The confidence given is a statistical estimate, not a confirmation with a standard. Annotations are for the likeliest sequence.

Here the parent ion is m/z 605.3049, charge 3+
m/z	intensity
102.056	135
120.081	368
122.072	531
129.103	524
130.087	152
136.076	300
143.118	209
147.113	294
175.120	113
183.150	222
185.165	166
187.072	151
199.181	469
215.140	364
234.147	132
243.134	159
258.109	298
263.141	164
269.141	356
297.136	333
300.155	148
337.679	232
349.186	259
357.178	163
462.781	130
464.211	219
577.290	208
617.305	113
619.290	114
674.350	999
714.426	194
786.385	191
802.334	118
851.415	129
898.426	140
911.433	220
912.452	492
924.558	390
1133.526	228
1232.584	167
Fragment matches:
y1 +R 175.120
y3 +SS 349.186
y4 +D 464.211
y5 +L 577.290
y6 +P 674.350
y6++ 337.679
y14++ 786.385
b2 +LE 243.134
b3 +G 300.155
a2 215.140
E immonium 102.056
F immonium 120.081
Ranking:
* LEGIDVFDTKPLDSSR plus a sodium ion in place of a proton (+21.982 Da), site not determined - 0.40
* none of these - 0.60
Precursor neutral mass: 1812.893 Da

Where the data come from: Origin (species): Saccharomyces cerevisiae. Sample conditions: material: mitochondria; genotype: wild type; method: Orbitrap Exploris 480, DDA positive mode. Proteins were cut into peptides with trypsin. Acquired with HCD fragmentation.